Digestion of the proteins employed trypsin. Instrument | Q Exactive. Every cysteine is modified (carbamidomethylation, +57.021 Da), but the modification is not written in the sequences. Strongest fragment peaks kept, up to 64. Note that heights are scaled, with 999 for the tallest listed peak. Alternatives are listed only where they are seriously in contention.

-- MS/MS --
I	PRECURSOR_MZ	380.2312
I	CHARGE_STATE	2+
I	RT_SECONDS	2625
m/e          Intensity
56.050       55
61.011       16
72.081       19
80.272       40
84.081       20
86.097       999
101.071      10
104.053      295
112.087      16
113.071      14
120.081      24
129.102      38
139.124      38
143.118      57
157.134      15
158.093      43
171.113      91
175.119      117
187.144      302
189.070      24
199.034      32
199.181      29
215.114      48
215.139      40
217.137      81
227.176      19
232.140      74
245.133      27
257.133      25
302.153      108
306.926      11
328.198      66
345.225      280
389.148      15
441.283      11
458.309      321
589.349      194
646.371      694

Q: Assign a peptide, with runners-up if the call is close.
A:
- LGMILGR - confident

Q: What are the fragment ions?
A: 86.10 [L/I immonium], 104.05 [M immonium], 112.09 [R-NH3 immonium], 143.12 [a(2)], 158.09 [y(1)-NH3], 171.11 [b(2)], 175.12 [y(1)], 189.07 [int(GM)], 199.18 [int(IL-CO)], 215.11 [y(2)-NH3], 217.14 [int(MI-CO)], 227.18 [int(IL)], 232.14 [y(2)], 245.13 [int(MI)], 302.15 [b(3)], 328.20 [y(3)-NH3], 345.23 [y(3)], 441.28 [y(4)-NH3], 458.31 [y(4)], 589.35 [y(5)], 646.37 [y(6)]